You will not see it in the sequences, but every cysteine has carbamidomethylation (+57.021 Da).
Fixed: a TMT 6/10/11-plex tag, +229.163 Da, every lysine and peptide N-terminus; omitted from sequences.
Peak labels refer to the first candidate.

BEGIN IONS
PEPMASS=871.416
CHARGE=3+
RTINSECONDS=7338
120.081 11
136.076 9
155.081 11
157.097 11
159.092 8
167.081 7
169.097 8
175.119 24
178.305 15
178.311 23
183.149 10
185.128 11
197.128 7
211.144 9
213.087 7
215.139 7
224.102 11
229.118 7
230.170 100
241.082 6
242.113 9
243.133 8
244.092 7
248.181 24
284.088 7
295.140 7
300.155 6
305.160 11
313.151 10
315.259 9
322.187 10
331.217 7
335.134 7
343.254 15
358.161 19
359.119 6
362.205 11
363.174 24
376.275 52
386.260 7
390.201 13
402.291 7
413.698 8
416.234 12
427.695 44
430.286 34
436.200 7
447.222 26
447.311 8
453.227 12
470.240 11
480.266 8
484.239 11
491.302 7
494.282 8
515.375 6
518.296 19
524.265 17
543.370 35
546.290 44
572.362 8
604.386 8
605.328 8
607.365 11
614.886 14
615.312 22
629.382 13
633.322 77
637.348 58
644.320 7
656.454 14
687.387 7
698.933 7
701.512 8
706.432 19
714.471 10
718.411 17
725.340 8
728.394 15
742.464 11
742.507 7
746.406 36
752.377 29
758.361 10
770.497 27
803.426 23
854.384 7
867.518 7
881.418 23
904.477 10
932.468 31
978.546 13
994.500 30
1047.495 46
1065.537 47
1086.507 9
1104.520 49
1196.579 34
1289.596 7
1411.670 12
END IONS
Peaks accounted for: 175.119: y1 +R, 322.187: y2 +F, 453.227: y3 +M, 524.265: y4 +A, 637.348: y5 +L, 752.377: y6 +D, 881.418: y7 +E, 994.500: y8 +L, 1065.537: y9 +A, 1196.579: y10 +M, 1411.670: y12 +SQ, 390.201: b1 +C, 447.222: b2 +G, 546.290: b3 +V, 633.322: b4 +S, 746.406: b5 +I, 803.426: b6 +G, 932.468: b7 +E, 1047.495: b8 +D, 1104.520: b9 +G, 305.160: y2-NH3, 436.200: y3-NH3, 615.312: b4-H2O, 728.394: b5-H2O, 1086.507: b9-H2O, 362.205: a1, 518.296: a3, 605.328: a4, 718.411: a5, 904.477: a7, 155.081: int GP, 157.097: int GV, 185.128: int AL, 215.139: int LE-CO, 224.102: int GPS-H2O, 229.118: int DL, 242.113: int GPS, 243.133: int LE, 295.140: int PSQ-H2O, 300.155: int IGE, 313.151: int PSQ, 358.161: int LED, 359.119: int GEDG, 120.081: imm F, 230.170: cleaved tag
Peptide: CGVSIGEDGPSQMALEDLAMFR (0.99)
Share of listed intensity explained: 59% | Backbone bonds with an ion: 20 of 21 | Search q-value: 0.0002 | From protein: Transketolase (Tkt, P40142) | Organism: Mus musculus | Order not fixed by the main ion series: S11-Q12

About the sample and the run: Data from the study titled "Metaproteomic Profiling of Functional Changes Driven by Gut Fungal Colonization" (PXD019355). Sample from Mus musculus. For digestion, trypsin was used. Spectra were recorded on Orbitrap Fusion Lumos using HCD fragmentation.